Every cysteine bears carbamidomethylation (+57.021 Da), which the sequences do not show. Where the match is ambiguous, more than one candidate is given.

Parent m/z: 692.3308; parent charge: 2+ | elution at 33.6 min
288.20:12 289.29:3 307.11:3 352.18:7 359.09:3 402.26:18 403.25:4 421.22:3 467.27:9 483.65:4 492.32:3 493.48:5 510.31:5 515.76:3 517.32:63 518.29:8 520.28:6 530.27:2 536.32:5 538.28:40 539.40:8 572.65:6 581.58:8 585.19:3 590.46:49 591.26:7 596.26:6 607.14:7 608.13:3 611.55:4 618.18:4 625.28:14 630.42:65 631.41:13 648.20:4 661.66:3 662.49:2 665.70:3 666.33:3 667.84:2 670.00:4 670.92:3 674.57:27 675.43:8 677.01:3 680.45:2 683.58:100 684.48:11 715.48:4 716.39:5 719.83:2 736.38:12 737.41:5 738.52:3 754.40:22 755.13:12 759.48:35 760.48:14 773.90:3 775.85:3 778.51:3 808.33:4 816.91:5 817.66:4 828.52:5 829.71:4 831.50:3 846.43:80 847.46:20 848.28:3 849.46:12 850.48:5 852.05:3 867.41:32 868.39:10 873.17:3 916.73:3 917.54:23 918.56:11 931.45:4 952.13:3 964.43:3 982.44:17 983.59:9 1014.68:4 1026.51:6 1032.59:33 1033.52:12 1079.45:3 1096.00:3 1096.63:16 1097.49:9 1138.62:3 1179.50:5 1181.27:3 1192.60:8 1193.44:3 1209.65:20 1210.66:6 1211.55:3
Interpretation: GFFDASELDNLR (secure, 99%)
Modifications: none
Molecular formula: C61H90N16O21
Theoretical neutral mass: 1382.6466 Da
Intensity explained: 76%
Bond coverage: 10 of 11
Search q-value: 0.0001
Precursor neutral mass: 1382.647 Da
Peak labels:
288.20 → y2
352.18 → b3
402.26 → y3
403.25 → y3+i
467.27 → b4
510.31 → a5
517.32 → y4
518.29 → y4+i
520.28 → b5-H2O
538.28 → b5
539.40 → b5+i
590.46 → y10^2
625.28 → b6
630.42 → y5
631.41 → y5+i
683.58 → p-H2O^2
736.38 → b7-H2O
737.41 → b7-H2O+i
754.40 → b7
759.48 → y6
760.48 → y6+i
828.52 → y7-H2O
846.43 → y7
847.46 → y7+i
849.46 → b8-H2O
850.48 → b8-H2O+i
867.41 → b8
868.39 → b8+i
917.54 → y8
918.56 → y8+i
964.43 → b9-H2O
982.44 → b9
983.59 → b9+i
1032.59 → y9
1033.52 → y9+i
1079.45 → b10-NH3
1096.63 → b10
1097.49 → b10+i
1192.60 → b11-NH3
1193.44 → b11-NH3+i
1209.65 → b11
1210.66 → b11+i

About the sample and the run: Origin (species): Eubacterium limosum. Sample conditions: strain: ATCC 8486; genome: CP019962.1; material: cells; treatment: gamma-butyrobetaine as growth substrate; dose: 50 mM; medium: defined anaerobic low salt medium. Digested with trypsin. Spectra were acquired on Orbitrap Fusion. Expect fragment mass errors of up to 0.5 m/z.